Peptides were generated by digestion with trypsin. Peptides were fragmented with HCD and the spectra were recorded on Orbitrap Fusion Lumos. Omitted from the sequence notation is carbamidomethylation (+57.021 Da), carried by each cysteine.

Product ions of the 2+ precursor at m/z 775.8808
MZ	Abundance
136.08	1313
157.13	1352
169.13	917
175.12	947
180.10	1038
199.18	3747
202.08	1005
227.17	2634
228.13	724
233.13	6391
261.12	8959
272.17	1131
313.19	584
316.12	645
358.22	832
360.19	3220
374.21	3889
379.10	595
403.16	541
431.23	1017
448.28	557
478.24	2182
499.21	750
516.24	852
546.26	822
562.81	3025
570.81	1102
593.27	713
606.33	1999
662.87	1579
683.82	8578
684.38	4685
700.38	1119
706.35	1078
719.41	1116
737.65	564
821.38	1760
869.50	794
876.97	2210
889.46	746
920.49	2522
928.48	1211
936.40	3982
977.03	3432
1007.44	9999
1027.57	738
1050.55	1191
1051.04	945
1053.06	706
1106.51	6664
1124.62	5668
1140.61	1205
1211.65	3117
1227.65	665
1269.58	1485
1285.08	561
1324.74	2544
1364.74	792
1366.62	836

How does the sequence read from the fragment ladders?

Neutral precursor mass: 1549.747 Da, from m/z 775.8808 at charge 2+.

The y ions, taken from the C-terminus, build up from water plus a proton (19.018):
y1 175.12: +156.10 = R
y? 478.24: +303.12 = a gap, perhaps M(+15.99) + R
y? 593.27: +115.03 = D
y? 706.35: +113.08 = L/I
y? 821.38: +115.03 = D
y? 936.40: +115.02 = D
y? 1007.44: +71.04 = A
y? 1106.51: +99.07 = V
y? 1269.58: +163.07 = Y
y? 1366.62: +97.04 = P
Interval from the last y ion to the full peptide (MH+): 184.13 = a gap, perhaps A + L/I

From these steps alone: [184.13]PYVADDLD[303.12]R. L is written for L/I.

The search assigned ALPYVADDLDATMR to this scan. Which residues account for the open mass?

Gap 184.13 -> AL (184.121)
Gap 303.12 -> ATM (303.125)
Total: 1549.745 Da calculated, 1549.747 Da from the precursor.

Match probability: 0.99
Ions assigned: y9 = 1007.44 | y12²⁺ = 683.82 | y10 = 1106.51 | y8 = 936.40 | internal PYV = 360.19 | y4 = 478.24 | y7 = 821.38 | y11 = 1269.58 | a2 = 157.13 | Imm-Y = 136.08 | y6 = 706.35 | internal PYVA = 431.23 | y1 = 175.12 | y12 = 1366.62 | internal PYVAD = 546.26 | y5 = 593.27
Apparently also in the isolation window: ILM(ox)LSSNNILSPASGKPLAMPR, charge 3, m/z 776.09; its peaks: b2 = 227.17 | y2 = 272.17 | b3 = 374.21 | y6 = 684.38 | y8 = 869.50 | y10 = 1027.57 | y11 = 1124.62 | y12 = 1211.65 | y13 = 1324.74